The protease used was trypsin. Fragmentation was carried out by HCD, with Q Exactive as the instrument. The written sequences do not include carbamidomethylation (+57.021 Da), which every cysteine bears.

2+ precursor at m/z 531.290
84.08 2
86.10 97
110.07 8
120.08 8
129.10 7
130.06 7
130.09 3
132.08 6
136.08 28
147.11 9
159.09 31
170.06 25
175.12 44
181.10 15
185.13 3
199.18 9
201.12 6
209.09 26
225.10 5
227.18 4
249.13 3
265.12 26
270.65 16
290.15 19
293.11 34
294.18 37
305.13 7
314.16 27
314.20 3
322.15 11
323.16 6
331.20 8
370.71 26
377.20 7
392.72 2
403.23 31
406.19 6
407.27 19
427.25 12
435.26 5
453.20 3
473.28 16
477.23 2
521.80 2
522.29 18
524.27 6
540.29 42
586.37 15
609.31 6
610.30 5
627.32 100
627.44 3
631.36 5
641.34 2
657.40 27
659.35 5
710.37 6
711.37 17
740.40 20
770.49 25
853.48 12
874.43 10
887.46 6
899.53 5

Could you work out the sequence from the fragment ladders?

The precursor at m/z 531.290 with charge 2+ has a neutral mass of 1060.565 Da.

y series, read from the C-terminus, beginning at water plus a proton (19.018):
y1 175.12: +156.10 = R
y2 290.15: +115.03 = D
y3 403.23: +113.08 = L/I
y4 540.29: +137.06 = H
y5 627.32: +87.03 = S
y6 740.40: +113.08 = L/I
y7 853.48: +113.08 = L/I
What remains between the final y ion and the whole peptide (MH+)? 208.09 = a gap that may be A + H (this step gives no order)

Here is the b series, read from the N-terminus and starting from a proton (1.007):
b2 209.09: +208.08 = a gap that may be A + H (this step gives no order)
b4 435.26: +226.17 = a mass that would fit L/I + L/I
b5 522.29: +87.03 = S
b6 659.35: +137.06 = H
b8 887.46: +228.11 = a gap that may be D + L/I, or E + V, or M + P (this step gives no order)
Step from the last b ion to MH+ less water: 156.10 = R

Putting the steps together: [gap 208.08]LLSHLDR. This is not a full sequence. Leu and Ile weigh the same, so both are written L.

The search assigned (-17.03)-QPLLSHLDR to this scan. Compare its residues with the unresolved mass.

(-17.03)-QP accounts for the 208.08 gap (calc. 208.085).
Total: 1060.567 Da calculated, 1060.565 Da from the precursor.

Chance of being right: 99%
Peak annotations: 86.10 is imm L/I | 110.07 is imm H | 175.12 is y1 | 181.10 is a2 | 199.18 is int(LL-CO) | 201.12 is int(LS) | 209.09 is b2 | 225.10 is int(SH) | 227.18 is int(LL) | 270.65 is y4^2+ | 290.15 is y2 | 294.18 is a3 | 314.16 is y5^2+ | 370.71 is y6^2+ | 403.23 is y3 | 407.27 is a4 | 427.25 is y7^2+ | 435.26 is b4 | 522.29 is b5 | 540.29 is y4 | 609.31 is y5-H2O | 610.30 is y5-NH3 | 627.32 is y5 | 641.34 is b6-H2O | 659.35 is b6 | 740.40 is y6 | 853.48 is y7 | 887.46 is b8
Probable co-eluting peptide: YEIAIGLQR (2+), giving 293.11 is b2 | 406.19 is b3 | 473.28 is y4 | 477.23 is b4 | 586.37 is y5 | 657.40 is y6 | 770.49 is y7 | 899.53 is y8